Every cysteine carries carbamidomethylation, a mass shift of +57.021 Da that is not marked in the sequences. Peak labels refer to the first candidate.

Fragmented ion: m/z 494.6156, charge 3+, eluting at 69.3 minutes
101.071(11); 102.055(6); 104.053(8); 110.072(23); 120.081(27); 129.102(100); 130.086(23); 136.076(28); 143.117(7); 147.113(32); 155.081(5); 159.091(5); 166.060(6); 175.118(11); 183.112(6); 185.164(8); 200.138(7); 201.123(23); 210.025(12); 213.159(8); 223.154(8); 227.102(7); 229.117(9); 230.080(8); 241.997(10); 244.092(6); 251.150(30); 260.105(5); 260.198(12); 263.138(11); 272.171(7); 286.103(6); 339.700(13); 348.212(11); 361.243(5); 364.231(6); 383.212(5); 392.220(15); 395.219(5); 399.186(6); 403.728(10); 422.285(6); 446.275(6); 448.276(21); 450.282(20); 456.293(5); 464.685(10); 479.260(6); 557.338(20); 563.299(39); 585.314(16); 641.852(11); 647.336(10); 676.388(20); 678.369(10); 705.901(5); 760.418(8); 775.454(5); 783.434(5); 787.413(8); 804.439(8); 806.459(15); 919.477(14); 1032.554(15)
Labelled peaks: 147.113 -> y1 | 260.198 -> y2 | 361.243 -> y3 | 448.276 -> y4 | 563.299 -> y5 | 676.388 -> y6 | 804.439 -> y7 | 919.477 -> y8 | 1032.554 -> y9 | 585.314 -> y10^2 | 641.852 -> y11^2 | 705.901 -> y12^2 | 200.138 -> b2 | 450.282 -> b4 | 339.700 -> b6^2 | 806.459 -> b7 | 403.728 -> b7^2 | 129.102 -> y1-H2O | 130.086 -> y1-NH3 | 787.413 -> y7-NH3 | 183.112 -> b2-NH3 | 395.219 -> b7-NH3^2 | 422.285 -> a4 | 364.231 -> int. LHI | 479.260 -> int. LHID | 101.071 -> imm(Q) | 110.072 -> imm(H)
Proposed sequence: AKLHIDQIDSTLK - 99%
PTMs: none; Error: +0.0 ppm; Share of listed intensity explained: 55%; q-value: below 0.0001; Precursor neutral mass: 1480.825 Da; Order taken from the database: none

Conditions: Sample origin: Mus musculus. Sample details: genotype: wild type; material: spleen; extract: integral membrane fraction (carbonate-extracted); time: adult. Enzymatic digestion was performed using trypsin.